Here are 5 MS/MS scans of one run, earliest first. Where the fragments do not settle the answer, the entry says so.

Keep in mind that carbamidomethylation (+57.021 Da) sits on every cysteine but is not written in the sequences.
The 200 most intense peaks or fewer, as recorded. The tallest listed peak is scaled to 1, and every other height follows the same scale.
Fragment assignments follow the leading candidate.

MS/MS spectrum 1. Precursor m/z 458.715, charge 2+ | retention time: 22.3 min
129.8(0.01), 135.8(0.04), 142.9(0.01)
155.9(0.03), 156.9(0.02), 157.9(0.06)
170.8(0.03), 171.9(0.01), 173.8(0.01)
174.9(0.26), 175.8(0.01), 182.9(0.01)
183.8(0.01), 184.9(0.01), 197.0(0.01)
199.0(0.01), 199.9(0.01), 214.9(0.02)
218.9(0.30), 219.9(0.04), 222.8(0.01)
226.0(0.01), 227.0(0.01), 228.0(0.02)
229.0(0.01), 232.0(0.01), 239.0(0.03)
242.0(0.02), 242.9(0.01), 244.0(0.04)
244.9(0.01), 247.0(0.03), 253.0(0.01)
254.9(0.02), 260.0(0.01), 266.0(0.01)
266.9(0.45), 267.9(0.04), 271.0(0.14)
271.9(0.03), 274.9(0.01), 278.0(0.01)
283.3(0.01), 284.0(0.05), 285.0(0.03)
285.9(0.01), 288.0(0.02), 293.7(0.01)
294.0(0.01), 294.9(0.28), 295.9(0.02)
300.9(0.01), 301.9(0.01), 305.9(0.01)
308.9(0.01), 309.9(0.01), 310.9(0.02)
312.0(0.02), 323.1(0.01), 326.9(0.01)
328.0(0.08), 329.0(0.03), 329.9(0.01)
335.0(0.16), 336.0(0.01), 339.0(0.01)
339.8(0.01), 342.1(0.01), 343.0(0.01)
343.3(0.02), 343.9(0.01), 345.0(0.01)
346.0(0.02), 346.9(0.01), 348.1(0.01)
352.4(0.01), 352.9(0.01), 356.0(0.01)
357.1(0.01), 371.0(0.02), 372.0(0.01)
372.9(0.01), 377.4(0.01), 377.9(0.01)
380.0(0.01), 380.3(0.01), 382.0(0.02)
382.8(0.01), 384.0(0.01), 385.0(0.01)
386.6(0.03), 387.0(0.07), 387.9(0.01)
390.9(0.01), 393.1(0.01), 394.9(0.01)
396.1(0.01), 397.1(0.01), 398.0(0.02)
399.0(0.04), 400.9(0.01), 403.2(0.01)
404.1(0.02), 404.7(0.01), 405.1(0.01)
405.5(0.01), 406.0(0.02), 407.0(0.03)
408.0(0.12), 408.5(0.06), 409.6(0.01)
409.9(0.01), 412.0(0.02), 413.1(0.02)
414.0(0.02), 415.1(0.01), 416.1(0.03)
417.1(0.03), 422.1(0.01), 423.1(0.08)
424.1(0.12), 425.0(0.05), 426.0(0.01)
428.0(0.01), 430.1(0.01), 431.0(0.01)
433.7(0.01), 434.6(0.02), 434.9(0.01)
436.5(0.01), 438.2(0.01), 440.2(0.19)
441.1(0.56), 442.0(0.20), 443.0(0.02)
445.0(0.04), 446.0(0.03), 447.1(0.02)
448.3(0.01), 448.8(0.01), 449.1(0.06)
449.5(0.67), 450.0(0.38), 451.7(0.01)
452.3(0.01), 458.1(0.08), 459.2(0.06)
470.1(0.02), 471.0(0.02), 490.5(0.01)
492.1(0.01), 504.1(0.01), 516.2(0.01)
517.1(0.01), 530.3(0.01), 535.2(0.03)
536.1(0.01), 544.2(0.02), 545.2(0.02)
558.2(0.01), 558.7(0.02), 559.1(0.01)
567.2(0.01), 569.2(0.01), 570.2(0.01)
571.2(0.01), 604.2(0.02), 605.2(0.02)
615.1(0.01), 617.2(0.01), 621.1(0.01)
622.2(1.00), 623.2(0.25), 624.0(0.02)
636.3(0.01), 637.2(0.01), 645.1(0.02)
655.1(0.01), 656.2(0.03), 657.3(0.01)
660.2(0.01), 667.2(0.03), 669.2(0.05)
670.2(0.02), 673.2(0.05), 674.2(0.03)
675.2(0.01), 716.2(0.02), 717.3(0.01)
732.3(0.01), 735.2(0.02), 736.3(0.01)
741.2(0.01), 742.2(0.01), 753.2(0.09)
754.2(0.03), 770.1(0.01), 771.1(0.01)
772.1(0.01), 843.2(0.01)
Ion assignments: y2 (244.0) | y3 (407.0) | y4 (535.2) | y5 (622.2) | y6 (753.2) | b2 (294.9) | b5 (673.2) | y5-H2O (604.2) | b5-NH3 (656.2) | a2 (266.9) | prec-H2O 2+ (449.5) | y4 13C (536.1) | y5 13C (623.2) | b5-NH3 13C (657.3) | y6 13C (754.2)
ID: YMSQYPK
Chance of being right: 60%

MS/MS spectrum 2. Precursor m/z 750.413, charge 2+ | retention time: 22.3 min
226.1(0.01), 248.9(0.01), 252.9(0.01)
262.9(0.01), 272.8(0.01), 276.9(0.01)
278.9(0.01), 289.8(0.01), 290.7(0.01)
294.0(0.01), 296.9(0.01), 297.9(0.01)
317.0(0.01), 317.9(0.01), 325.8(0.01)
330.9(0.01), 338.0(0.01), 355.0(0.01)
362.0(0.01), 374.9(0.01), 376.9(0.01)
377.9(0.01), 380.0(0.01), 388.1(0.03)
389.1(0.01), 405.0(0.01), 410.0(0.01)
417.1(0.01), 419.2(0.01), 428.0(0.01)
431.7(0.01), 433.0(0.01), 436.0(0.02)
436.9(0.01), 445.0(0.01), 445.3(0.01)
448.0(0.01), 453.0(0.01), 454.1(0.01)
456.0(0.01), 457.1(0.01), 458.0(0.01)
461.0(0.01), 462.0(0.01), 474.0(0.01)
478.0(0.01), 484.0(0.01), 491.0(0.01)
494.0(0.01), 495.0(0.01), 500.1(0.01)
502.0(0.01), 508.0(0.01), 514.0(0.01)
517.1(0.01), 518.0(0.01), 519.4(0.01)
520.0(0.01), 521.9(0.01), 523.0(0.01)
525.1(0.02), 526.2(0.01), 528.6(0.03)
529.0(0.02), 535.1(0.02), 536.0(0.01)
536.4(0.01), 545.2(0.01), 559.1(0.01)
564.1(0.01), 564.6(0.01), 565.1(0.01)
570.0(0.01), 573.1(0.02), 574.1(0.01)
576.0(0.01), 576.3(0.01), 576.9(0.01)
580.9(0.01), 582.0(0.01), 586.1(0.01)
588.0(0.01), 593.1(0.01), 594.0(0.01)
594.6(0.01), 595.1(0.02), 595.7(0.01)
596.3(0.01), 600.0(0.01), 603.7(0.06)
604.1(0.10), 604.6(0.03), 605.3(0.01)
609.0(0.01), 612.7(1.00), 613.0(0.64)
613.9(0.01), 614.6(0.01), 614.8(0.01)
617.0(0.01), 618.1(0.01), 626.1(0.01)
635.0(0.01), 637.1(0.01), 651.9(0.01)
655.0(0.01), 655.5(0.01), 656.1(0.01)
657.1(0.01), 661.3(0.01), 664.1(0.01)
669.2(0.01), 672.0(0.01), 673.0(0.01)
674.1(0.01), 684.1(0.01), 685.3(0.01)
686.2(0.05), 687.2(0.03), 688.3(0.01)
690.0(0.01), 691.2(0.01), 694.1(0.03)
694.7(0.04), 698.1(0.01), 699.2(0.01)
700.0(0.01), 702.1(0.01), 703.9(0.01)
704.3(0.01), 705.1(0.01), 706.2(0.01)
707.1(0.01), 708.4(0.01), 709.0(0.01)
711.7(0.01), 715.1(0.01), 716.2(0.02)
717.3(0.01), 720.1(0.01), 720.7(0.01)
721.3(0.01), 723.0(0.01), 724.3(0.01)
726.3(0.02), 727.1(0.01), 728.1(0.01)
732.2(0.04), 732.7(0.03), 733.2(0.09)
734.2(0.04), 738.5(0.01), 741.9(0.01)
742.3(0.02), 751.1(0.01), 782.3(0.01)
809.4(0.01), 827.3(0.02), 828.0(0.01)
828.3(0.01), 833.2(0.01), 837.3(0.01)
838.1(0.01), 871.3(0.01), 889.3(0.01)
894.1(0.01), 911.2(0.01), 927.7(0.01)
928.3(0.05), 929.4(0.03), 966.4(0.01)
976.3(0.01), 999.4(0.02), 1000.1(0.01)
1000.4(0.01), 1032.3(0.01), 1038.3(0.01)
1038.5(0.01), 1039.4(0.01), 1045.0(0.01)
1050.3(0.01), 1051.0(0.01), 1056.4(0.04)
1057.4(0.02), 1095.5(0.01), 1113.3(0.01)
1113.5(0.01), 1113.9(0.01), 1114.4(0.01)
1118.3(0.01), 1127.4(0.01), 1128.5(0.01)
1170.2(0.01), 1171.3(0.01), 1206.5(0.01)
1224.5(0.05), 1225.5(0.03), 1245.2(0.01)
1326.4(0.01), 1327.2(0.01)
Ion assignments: -
ID: none found

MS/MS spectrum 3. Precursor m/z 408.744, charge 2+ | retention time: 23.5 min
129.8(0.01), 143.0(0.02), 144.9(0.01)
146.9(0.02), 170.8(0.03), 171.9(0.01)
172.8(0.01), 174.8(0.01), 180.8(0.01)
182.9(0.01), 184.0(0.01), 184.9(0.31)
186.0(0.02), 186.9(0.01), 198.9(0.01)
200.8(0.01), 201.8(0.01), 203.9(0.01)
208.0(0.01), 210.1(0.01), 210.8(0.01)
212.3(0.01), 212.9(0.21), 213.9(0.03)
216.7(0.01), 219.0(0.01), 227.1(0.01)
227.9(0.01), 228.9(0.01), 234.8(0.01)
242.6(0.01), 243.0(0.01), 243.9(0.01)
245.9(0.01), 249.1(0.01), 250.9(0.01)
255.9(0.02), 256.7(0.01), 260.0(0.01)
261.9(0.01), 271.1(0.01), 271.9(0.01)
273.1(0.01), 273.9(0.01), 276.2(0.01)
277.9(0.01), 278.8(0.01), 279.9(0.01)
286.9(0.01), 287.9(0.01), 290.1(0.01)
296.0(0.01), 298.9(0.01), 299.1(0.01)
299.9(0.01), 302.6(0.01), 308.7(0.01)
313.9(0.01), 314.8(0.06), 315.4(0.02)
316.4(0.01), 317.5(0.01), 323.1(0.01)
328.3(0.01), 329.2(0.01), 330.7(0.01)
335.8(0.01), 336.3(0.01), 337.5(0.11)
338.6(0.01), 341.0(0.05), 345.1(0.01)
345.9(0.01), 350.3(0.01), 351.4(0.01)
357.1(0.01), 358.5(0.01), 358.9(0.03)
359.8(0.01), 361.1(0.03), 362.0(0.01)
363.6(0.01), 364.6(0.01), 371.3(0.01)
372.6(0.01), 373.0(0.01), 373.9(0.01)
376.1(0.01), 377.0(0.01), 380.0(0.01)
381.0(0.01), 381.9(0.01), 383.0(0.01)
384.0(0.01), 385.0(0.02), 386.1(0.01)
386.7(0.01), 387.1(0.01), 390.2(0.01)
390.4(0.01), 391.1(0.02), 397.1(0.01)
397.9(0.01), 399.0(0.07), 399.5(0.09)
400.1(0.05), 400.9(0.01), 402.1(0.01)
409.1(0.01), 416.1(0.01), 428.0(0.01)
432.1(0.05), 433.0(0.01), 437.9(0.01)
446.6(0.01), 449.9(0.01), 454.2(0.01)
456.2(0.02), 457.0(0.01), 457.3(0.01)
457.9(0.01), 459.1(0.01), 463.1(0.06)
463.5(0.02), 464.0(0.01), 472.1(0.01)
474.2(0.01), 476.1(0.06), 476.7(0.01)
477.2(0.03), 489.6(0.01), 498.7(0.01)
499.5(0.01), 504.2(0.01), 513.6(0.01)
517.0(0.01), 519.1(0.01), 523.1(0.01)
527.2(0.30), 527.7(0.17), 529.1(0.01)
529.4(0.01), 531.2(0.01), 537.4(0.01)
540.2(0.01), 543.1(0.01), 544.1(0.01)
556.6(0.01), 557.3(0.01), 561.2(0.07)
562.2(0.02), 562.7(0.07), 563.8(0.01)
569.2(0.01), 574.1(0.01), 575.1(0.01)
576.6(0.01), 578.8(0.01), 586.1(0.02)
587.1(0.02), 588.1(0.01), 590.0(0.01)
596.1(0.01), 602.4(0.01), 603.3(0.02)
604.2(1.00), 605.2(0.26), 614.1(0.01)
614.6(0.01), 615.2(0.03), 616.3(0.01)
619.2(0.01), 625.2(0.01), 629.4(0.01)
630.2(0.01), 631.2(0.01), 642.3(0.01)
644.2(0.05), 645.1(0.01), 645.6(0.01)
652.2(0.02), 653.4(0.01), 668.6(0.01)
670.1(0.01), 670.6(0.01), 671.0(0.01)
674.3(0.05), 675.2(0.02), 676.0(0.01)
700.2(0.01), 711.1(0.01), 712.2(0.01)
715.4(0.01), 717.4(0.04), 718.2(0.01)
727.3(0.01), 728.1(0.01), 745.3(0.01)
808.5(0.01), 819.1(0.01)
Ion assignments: y3 (361.1) | y4 (476.1) | y5 (604.2) | y6 (717.4) | b2 (212.9) | b3 (341.0) | y5-H2O (586.1) | a2 (184.9) | prec-H2O 2+ (399.5) | y3 13C (362.0) | y5 13C (605.2) | y6 13C (718.2)
ID: VIQDTIK
Chance of being right: 75%

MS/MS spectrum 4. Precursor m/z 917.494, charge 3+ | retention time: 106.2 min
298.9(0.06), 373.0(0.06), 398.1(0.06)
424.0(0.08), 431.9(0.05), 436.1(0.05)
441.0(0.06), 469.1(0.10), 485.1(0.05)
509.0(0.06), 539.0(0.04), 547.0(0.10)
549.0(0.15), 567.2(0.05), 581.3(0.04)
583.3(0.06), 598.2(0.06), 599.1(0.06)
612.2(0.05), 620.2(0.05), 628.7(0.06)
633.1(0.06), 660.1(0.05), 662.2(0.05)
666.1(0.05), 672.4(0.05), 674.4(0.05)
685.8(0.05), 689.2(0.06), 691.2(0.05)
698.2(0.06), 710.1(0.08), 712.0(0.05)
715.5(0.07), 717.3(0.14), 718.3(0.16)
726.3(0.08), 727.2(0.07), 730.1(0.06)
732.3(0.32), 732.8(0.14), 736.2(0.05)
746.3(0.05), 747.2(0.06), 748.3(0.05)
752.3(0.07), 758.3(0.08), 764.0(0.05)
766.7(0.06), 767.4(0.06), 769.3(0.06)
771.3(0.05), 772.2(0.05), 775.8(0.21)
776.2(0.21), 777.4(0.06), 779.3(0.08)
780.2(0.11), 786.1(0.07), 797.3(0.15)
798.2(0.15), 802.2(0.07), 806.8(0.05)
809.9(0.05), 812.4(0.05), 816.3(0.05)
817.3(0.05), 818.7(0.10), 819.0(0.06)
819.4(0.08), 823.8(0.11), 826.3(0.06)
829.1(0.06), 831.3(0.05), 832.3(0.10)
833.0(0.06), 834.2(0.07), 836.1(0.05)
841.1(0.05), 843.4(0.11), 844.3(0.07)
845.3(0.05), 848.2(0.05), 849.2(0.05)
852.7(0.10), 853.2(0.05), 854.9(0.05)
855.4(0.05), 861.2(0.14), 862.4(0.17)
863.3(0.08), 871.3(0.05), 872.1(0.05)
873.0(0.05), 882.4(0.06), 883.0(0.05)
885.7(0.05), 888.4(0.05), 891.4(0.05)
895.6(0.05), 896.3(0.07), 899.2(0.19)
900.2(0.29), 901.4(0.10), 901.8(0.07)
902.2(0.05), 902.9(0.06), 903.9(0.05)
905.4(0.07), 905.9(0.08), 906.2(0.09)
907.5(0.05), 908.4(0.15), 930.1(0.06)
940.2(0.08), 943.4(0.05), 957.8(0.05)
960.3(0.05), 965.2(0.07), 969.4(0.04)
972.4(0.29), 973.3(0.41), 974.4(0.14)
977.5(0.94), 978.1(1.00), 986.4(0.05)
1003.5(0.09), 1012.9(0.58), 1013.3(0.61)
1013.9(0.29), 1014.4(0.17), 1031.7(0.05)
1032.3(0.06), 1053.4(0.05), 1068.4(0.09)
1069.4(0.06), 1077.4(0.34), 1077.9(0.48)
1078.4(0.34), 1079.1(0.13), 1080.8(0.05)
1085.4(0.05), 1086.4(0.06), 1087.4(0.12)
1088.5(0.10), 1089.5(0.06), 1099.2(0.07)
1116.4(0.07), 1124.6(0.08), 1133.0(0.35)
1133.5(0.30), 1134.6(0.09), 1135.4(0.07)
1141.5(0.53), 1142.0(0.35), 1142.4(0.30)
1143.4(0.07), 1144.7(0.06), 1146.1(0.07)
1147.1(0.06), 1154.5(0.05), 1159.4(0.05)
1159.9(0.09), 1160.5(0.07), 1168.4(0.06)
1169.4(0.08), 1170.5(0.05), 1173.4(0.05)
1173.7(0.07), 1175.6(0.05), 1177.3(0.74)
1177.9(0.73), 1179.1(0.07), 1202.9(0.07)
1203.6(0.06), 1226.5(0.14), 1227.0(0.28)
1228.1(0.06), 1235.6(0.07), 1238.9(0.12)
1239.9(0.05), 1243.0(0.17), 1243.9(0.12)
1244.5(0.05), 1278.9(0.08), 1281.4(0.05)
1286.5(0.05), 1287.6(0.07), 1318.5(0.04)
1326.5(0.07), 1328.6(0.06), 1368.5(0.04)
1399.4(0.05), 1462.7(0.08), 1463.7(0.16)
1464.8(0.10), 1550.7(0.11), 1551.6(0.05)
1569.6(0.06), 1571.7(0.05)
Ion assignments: y15 2+ (843.4) | y18 2+ (977.5) | y19 2+ (1013.3) | y20 2+ (1077.9) | y21 2+ (1141.5) | y22 2+ (1177.3) | y23 2+ (1227.0) | b7 (726.3) | b8 (797.3)
ID: IGQVAQEAPATEDALIEIVLAADKER
Chance of being right: 90%
Calculated monoisotopic mass: 2749.4498 Da

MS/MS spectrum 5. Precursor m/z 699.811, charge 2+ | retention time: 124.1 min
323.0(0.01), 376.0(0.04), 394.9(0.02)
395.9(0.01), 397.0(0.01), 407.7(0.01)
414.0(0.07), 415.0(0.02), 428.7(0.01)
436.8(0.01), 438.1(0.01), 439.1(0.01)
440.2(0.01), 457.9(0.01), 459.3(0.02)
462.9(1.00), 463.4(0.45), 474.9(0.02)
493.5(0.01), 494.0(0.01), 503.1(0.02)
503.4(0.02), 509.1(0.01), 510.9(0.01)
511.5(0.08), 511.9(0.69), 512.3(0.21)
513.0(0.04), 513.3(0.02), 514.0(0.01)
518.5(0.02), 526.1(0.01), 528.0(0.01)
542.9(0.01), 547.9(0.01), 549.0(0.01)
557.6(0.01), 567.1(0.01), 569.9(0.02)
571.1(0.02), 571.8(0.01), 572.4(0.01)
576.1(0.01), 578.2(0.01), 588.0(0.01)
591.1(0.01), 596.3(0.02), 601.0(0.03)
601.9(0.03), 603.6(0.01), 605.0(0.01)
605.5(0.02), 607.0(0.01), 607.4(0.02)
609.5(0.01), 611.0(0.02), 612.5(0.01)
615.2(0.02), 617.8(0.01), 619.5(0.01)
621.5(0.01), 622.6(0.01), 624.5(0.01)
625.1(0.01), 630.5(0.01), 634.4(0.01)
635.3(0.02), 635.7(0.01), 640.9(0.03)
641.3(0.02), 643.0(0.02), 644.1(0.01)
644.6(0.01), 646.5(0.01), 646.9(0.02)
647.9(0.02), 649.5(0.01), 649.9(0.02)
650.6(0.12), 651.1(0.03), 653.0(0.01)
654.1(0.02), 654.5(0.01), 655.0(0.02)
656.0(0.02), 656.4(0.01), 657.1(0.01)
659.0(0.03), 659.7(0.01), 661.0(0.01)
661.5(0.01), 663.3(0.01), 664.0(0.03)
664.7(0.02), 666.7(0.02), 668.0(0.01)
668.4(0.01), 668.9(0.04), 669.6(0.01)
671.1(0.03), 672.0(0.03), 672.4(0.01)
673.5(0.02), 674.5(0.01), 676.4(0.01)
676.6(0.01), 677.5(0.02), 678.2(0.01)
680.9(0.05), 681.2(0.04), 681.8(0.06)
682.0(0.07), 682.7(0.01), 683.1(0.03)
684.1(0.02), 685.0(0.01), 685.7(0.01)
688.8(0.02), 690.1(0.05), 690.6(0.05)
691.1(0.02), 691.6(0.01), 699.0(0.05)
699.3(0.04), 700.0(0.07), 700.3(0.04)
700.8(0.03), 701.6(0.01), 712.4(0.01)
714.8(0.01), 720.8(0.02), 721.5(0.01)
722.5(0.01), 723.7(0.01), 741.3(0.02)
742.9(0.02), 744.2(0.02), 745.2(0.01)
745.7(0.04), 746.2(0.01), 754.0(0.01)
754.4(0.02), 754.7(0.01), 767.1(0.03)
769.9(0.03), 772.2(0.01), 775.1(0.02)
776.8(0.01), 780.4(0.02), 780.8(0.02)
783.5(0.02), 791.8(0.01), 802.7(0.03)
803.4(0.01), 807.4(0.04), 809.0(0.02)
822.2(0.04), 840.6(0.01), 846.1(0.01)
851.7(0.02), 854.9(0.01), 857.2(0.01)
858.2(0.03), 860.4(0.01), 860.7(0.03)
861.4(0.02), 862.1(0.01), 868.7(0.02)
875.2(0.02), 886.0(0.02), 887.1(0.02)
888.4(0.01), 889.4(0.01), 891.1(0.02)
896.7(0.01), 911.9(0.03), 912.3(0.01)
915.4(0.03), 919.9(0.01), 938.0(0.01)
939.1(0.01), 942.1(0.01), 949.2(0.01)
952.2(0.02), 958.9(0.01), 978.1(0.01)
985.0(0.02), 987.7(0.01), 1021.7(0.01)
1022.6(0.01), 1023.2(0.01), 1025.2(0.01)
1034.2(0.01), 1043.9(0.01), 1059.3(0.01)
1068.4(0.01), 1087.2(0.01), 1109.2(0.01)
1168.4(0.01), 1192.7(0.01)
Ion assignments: -
ID: unidentified

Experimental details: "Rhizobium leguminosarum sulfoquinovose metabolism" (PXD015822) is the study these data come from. Source species: Rhizobium cf. leguminosarum. Sample conditions: material: whole cell lysate; treatment: sulfoquinovose. For digestion, trypsin was used. The measurements used LTQ Orbitrap Elite as the mass spectrometer and CID for fragmentation. The fragment scans are low resolution (about ±0.5 m/z).